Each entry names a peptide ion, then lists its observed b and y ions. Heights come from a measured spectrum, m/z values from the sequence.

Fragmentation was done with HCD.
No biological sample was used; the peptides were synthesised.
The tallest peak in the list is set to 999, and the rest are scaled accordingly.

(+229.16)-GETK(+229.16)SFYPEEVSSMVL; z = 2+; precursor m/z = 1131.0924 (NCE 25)
```text
231.1703 40 y2+
416.2343 30 b2+
749.4031 70 b9++
813.9244 290 b10++
863.4586 440 b11++
874.5399 40 b4+
906.9746 310 b12++
950.4907 440 b13++
990.4812 120 y9+
1016.0109 669 b14++
1065.5450 999 b15++
1108.6403 100 b6+
1271.7036 250 b7+
```